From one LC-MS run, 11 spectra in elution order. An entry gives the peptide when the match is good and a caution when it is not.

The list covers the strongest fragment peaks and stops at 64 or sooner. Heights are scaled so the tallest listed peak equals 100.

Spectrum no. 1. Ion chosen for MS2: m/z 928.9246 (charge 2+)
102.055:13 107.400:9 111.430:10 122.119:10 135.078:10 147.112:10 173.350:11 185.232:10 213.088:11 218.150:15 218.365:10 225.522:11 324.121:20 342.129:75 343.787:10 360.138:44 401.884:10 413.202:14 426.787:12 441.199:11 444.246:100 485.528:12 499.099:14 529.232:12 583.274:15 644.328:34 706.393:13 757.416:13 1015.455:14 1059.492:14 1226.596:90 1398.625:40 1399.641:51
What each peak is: y4 (444.246); y12 (1226.596); b3-H2O (342.129); b3 (360.138); y14 (1398.625); y6 (644.328); y2 (218.150); internal PAGN(+0.98)EL (583.274); a1 (102.055); y7 (757.416); b4-H2O (441.199); b2-H2O (213.088); y1 (147.112)
Best candidate: ETEVGDPAGN(+0.98)ELAEPEAK
Confidence in the match: 0.90
Not ruled out: none found
PTMs: deamidation on N10 | Cleavages seen: 8 of 17 | Order not fixed by the main ion series: E1-E3, G5-D6, P7-E11, A13-E14, P15-E16

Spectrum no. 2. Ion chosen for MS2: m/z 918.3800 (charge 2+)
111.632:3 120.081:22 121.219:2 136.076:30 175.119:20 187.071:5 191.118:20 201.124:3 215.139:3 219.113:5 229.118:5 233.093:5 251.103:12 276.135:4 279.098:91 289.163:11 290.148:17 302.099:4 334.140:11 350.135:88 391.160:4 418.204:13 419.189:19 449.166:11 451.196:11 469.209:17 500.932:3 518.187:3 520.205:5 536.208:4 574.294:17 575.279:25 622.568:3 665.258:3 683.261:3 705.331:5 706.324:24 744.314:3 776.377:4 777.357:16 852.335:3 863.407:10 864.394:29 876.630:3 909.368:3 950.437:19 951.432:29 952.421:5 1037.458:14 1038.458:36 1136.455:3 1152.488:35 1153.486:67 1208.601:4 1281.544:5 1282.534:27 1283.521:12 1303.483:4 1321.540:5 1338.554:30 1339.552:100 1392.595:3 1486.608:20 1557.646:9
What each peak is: y13 (1339.552); b2 (279.098); b3 (350.135); y11 (1153.486); y10 (1038.458); immonium Y (136.076); y9 (951.432); y8 (864.394); y12 (1282.534); y5 (575.279); y6 (706.324); immonium F (120.081); internal AF-CO (191.118); y14 (1486.608); y1 (175.119); y3 (419.189); y2 (290.148); y7 (777.357); a2 (251.103); internal FGED (449.166); internal DAF (334.140); y15 (1557.646); y13-H2O (1321.540); internal DA (187.071); internal AF (219.113); internal VE (229.118); b5-H2O (536.208); internal GED (302.099); internal DAFG (391.160); internal AFG (276.135); parent-H2O 2+ (909.368); b6-H2O (665.258); y11-NH3 (1136.455); b6 (683.261); internal VE-CO (201.124)
Best candidate: YDAFGEDSSSAMGVEN(+0.98)R
Confidence in the match: 0.90
Not ruled out: none found
PTMs: deamidation on N16 | Cleavages seen: 14 of 16 | Order not fixed by the main ion series: Y1-D2, G13-V14

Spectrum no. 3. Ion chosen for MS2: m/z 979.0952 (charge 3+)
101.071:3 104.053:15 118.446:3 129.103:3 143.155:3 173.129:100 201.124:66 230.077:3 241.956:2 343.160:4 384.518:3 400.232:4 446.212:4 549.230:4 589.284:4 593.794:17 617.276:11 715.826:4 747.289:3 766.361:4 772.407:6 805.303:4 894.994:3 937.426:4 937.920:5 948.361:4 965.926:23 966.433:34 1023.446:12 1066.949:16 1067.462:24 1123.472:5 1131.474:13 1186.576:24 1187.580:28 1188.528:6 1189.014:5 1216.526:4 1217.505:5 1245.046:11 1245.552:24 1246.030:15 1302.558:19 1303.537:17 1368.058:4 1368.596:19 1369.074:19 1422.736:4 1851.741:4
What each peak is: a2 (173.129); b2 (201.124); y17 2+ iso1 (966.433); y10 iso1 (1187.580); y10 (1186.576); y23 2+ iso1 (1245.552); y17 2+ (965.926); y24 2+ (1302.558); y10 2+ (593.794); y19 2+ (1066.949); immonium M (104.053); y20 2+ (1131.474); y18 2+ (1023.446); y23 2+ (1245.046); y6 (772.407); y16 2+ iso1 (937.920); y3 (400.232); y16 2+ (937.426); y22 2+ (1216.526); internal DGGL (343.160); y12 2+ (715.826); y25 2+ (1368.058); y13 2+ (766.361); immonium Q (101.071); internal DGG (230.077)
Best candidate: TVMDGGLESDGPNMTEN(+0.98)GLEDESRPQR
Confidence in the match: 0.99
Not ruled out: none found
PTMs: deamidation on N17 | Cleavages seen: 14 of 26 | Order not fixed by the main ion series: T1-V2, G6-L7, P12-M14, E16-N17, G18-D21, E22-R24, P25-R27

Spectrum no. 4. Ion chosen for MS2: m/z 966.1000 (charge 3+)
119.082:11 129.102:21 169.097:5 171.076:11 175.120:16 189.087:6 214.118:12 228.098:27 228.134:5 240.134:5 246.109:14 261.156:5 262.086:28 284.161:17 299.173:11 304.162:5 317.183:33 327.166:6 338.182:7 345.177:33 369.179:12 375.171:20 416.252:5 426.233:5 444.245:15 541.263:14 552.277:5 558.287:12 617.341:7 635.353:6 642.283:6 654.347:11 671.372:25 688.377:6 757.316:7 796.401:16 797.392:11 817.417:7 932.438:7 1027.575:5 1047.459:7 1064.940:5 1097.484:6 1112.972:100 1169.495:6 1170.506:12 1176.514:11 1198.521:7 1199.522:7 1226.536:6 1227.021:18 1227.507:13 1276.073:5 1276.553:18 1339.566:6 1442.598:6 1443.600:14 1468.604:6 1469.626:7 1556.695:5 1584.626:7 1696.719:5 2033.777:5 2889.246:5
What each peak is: y19 2+ (1112.972); b4 (345.177); a4 (317.183); b3-H2O (228.098); b7 (671.372); y1 (175.120); b5 (444.245); b6-NH3 (541.263); b3 (246.109); internal VN (214.118); b6 (558.287); internal PAAE (369.179); b2-H2O (171.076); b7-NH3 (654.347); y10 (1176.514); y7 (817.417); y8 (932.438); y9 (1047.459); y5 (617.341); y11 (1339.566); y12 (1468.604); y21 2+ (1226.536); b4-H2O (327.166); b2 (189.087); y20 2+ (1169.495); y6 (688.377); y22 2+ (1276.073); b5-H2O (426.233); internal PA (169.097); internal NI (228.134); y14 (1696.719); internal PAA (240.134); y2 (304.162); a5 (416.252)
Best candidate: STGVVNIPAAEC(+57.02)LDEYEDDEAGQKER picked at isotope +1
Confidence in the match: 0.90
Not ruled out: none found
PTMs: carbamidomethylation on C12 | Cleavages seen: 17 of 25 | Order not fixed by the main ion series: S1-T2, P8-C12, L13-D14, G22-K24

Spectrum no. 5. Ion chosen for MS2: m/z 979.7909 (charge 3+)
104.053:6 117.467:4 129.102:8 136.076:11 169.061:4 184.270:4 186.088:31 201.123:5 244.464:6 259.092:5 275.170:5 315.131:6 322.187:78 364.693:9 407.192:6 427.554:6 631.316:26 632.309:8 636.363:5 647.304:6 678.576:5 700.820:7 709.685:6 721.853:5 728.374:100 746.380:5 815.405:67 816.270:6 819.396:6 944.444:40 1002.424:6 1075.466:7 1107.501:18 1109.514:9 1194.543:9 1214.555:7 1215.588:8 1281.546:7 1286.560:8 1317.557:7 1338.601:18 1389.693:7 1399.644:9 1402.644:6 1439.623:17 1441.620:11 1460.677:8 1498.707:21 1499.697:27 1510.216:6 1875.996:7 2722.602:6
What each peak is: y6 (728.374); y2 (322.187); y7 (815.405); y8 (944.444); b2 (186.088); y5 (631.316); b13 (1498.707); y9 (1107.501); y12 (1338.601); y13 (1439.623); immonium Y (136.076); y6 2+ (364.693); b12 (1399.644); y10 (1194.543); b11 (1286.560); internal PPPD (407.192); internal VT (201.123); b2-NH3 (169.061)
Best candidate: GQVTLYEHNN(+0.98)ELVTGSSYESPPPDFR
Confidence in the match: 0.45
Not ruled out: GQVTLYEHN(+0.98)NELVTGSSYESPPPDFR (confidence 0.45)

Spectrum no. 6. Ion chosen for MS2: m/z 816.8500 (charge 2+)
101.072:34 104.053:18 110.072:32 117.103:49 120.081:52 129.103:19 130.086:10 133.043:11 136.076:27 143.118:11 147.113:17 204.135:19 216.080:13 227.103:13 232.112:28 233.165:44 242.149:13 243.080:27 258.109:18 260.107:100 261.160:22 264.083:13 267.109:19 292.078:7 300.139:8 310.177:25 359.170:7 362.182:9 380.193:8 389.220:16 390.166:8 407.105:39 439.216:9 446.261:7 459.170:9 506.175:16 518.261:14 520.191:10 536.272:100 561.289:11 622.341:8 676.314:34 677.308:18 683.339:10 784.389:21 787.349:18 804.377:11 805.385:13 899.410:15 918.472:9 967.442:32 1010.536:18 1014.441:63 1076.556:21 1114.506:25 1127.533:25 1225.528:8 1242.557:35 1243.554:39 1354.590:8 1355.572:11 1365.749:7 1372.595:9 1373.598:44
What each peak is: y4 (536.272); b2 (260.107); y8 (1014.441); immonium F (120.081); y11 (1373.598); internal C(+57.02)MD (407.105); y10 iso1 (1243.554); y10 (1242.557); a2 (232.112); immonium Y (136.076); y9 (1127.533); y2 (310.177); y6 (784.389); y1-H2O (129.103); immonium M (104.053); y1 (147.113); b4 (506.175); y7 (899.410); y4-H2O (518.261); internal PE (227.103); internal C(+57.02)M-CO (264.083); immonium C(cam) (133.043); y11-H2O (1355.572); y5 (683.339); y1-NH3 (130.086); internal C(+57.02)MDL (520.191); y3 (439.216); internal DLN(+0.98)D (459.170); y10-NH3 (1225.528); internal PEY (390.166); internal C(+57.02)M (292.078)
Best candidate: VC(+57.02)MDLN(+0.98)DTFPEYK
Confidence in the match: 0.99
Not ruled out: none found
PTMs: carbamidomethylation on C2 and deamidation on N6 | Cleavages seen: 11 of 12 | Order not fixed by the main ion series: V1-C2

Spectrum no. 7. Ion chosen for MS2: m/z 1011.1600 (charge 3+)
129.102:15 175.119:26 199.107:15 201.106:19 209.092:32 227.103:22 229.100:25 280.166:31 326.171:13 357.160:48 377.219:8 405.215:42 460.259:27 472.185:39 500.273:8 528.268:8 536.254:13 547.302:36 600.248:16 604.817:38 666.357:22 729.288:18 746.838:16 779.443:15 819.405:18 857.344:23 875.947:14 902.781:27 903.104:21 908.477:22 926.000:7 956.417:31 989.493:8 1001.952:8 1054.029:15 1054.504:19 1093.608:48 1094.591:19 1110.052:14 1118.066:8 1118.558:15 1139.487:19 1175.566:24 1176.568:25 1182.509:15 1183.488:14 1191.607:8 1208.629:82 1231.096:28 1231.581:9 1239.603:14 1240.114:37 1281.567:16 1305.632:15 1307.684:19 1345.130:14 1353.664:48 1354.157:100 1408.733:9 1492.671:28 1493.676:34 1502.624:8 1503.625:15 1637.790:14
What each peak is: y23 2+ iso1 (1354.157); y10 (1208.629); y23 2+ (1353.664); internal PMQ (357.160); y9 (1093.608); b4-H2O (405.215); internal PMQD (472.185); y10 2+ (604.817); y21 2+ iso1 (1240.114); y9 2+ (547.302); b2-H2O (209.092); y21-NH3 2+ (1231.096); y1 (175.119); internal PM (229.100); y20 2+ (1175.566); y7 (908.477); y5 (666.357); b2 (227.103); y11 (1307.684); internal PM-CO (201.106); internal PMQDQE (729.288); y14 2+ (819.405); b11 (1281.567); y18 2+ (1054.029); a2 (199.107); y19 2+ iso1 (1118.558); y6 (779.443); b10 (1182.509); y15 2+ (875.947); y14 (1637.790); y21 2+ (1239.603); y23-NH3 2+ (1345.130); b5-H2O (536.254); b3 (326.171); y12 (1408.733); y10-NH3 (1191.607); y19 2+ (1118.066)
Best candidate: EPVPMQDQEQVLNDTVDGKEIYNTIR
Confidence in the match: 0.99
Not ruled out: none found
PTMs: none | Cleavages seen: 17 of 25 | Order not fixed by the main ion series: E1-P2, P4-M5, E9-Q10, N13-D14, G18-K19, Y22-I25

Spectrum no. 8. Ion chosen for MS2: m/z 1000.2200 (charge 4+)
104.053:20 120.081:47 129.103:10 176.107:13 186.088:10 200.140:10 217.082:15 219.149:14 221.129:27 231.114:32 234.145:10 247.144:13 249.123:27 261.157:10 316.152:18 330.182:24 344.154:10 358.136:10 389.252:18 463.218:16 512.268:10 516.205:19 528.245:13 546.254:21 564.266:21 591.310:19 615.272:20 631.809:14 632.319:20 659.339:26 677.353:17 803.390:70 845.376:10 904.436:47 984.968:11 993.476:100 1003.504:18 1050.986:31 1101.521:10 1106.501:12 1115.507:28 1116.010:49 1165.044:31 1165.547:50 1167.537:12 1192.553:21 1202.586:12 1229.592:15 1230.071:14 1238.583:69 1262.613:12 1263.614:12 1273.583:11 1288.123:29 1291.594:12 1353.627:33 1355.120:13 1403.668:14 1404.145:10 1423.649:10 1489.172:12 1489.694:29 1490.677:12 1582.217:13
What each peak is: y18 2+ (993.476); y7 (803.390); y22 2+ (1238.583); y21 2+ iso1 (1165.547); y20 2+ iso1 (1116.010); immonium F (120.081); y8 (904.436); y24 2+ (1353.627); b2-H2O (231.114); y21 2+ (1165.044); y19 2+ (1050.986); y23 2+ (1288.123); y20 2+ (1115.507); b2 (249.123); a2 (221.129); b6-H2O (659.339); b3-H2O (330.182); b5-H2O (546.254); b5 (564.266); immonium M (104.053); y5 (591.310); internal TVD (316.152); y3 (389.252); y9 (1003.504); b6 (677.353); b4 (463.218); y22-H2O 2+ (1229.592); internal DT (217.082); y22-NH3 2+ (1230.071); internal VF-CO (219.149); internal VF (247.144); y29 2+ (1582.217); y20-H2O 2+ (1106.501); y27 2+ (1489.172); y11 (1202.586); y18-NH3 2+ (984.968); b14 (1423.649); y2 (261.157); y1-H2O (129.103)
Best candidate: FTVDTISAGQ(+0.98)GDVMVFVEDPEGNKEEAQVTPDSDKNK
Confidence in the match: 0.80
Not ruled out: FTVDTISAGQGDVMVFVEDPEGNKEEAQVTPDSDKNK picked at isotope +1 (confidence 0.20)

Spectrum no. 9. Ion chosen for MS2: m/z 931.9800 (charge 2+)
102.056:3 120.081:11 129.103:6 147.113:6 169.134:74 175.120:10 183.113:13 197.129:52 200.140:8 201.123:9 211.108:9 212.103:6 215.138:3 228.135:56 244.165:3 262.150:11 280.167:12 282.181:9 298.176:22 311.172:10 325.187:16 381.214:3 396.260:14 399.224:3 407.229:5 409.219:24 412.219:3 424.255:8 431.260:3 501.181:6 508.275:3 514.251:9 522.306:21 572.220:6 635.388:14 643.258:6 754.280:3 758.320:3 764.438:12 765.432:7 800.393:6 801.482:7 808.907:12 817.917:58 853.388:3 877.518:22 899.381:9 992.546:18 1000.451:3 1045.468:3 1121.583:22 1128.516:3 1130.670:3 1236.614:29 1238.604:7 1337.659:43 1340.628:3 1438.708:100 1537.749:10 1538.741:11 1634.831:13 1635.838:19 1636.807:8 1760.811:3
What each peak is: y12 (1438.708); internal PV-CO (169.134); y14 2+ (817.917); b2 (228.135); internal PV (197.129); y11 (1337.659); y10 (1236.614); y3 (409.219); y9 (1121.583); internal PVT (298.176); y7 (877.518); y4 (522.306); y14 iso1 (1635.838); y8 (992.546); b3 (325.187); y5 (635.388); a4 (396.260); y14 (1634.831); internal VT-H2O (183.113); y6 (764.438); internal PVT-H2O (280.167); y14-H2O 2+ (808.907); y2 (262.150); immonium F (120.081); y1 (175.120); internal NPV (311.172); internal PVTTD (514.251); b2-NH3 (211.108); internal VT (201.123); b4 (424.255); a2 (200.140); internal NP (212.103); b4-NH3 (407.229); internal PVTT (399.224); immonium E (102.056); b8-NH3 (853.388); internal NPVT (412.219); b5-NH3 (508.275)
Best candidate: LNPVTTDEDLEIIFSR picked at isotope +1
Confidence in the match: 0.90
Not ruled out: none found
PTMs: none | Cleavages seen: 14 of 15 | Order not fixed by the main ion series: L1-N2

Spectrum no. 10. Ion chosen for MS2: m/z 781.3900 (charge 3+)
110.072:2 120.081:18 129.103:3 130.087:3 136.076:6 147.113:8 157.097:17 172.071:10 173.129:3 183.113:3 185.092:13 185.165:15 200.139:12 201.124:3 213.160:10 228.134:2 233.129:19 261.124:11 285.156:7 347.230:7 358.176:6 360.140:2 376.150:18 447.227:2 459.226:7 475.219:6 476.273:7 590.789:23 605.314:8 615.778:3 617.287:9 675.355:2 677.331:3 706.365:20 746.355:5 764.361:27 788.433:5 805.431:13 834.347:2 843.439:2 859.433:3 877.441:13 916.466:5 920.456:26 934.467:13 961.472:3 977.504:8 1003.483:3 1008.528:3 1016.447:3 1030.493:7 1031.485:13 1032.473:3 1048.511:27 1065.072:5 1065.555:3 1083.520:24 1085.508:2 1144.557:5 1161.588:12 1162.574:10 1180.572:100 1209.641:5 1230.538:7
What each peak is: y10 (1180.572); b10 (1048.511); b7 (764.361); y8 (920.456); y9 (1083.520); y10 2+ (590.789); y6 (706.365); internal PY-CO (233.129); immonium F (120.081); internal PYD (376.150); a2 (157.097); b9 (934.467); b10-NH3 (1031.485); b8 (877.441); y7 (805.431); b2 (185.092); b11 (1161.588); internal NL-CO (200.139); internal PY (261.124); y10-H2O (1162.574); internal GN (172.071); b6 (617.287); y5 (605.314); y1 (147.113); b10-H2O (1030.493); y4 (476.273); y3 (347.230); internal PPYT (459.226); internal LGN (285.156); immonium Y (136.076); internal PPY (358.176); internal PYDV (475.219); b9-H2O (916.466); b11-NH3 (1144.557); b7-H2O (746.355); b8-H2O (859.433); internal VT (201.124); y1-H2O (129.103); y1-NH3 (130.087); internal VT-H2O (183.113); internal PPYTAF (677.331); internal VT-CO (173.129); internal NL (228.134); internal TEE (360.140)
Best candidate: SPPYTAFLGNLPYDVTEESIK picked at isotope +1
Confidence in the match: 0.90
Not ruled out: none found
PTMs: none | Cleavages seen: 15 of 20 | Order not fixed by the main ion series: S1-P2, P3-A6, S19-I20

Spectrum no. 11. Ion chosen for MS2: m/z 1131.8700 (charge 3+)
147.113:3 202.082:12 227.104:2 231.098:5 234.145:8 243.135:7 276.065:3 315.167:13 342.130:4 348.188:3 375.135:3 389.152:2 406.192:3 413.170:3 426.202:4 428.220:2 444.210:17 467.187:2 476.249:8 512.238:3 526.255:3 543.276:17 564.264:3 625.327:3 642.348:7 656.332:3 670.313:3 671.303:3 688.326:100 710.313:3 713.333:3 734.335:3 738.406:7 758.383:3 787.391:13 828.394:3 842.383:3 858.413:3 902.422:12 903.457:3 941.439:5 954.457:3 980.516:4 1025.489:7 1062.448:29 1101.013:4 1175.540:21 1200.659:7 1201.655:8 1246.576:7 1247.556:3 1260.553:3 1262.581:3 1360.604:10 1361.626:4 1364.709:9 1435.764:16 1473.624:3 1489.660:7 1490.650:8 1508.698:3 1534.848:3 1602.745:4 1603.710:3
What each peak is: y6 (688.326); y9 (1062.448); y10 (1175.540); b5 (543.276); b4 (444.210); y7 (787.391); b3 (315.167); b2 (202.082); y8 (902.422); y12 (1360.604); y4 (476.249); y2 (234.145); y13 (1489.660); y11 (1246.576); internal LE (243.135); b6 (642.348); y14 (1602.745); b4-H2O (426.202); y3 (348.188); b6-NH3 (625.327); b5-NH3 (526.255); y1 (147.113); internal C(+57.02)DV (375.135); internal C(+57.02)D (276.065); b8 (858.413); y6-NH3 (671.303); y6-H2O (670.313); internal IC(+57.02)D (389.152); internal PE (227.104)
Best candidate: SNLEVVDTSTFGPESNILENAIC(+57.02)DVPDQNSK picked at isotope +1
Confidence in the match: 0.85
Not ruled out: anything else (confidence 0.15)
PTMs: carbamidomethylation on C23 | Cleavages seen: 19 of 30 | Order not fixed by the main ion series: S1-N2, D7-T8, S9-I17, P26-D27

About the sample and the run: Organism(s): Homo sapiens. Proteins were cut into peptides with trypsin. Method used for fragmentation: HCD.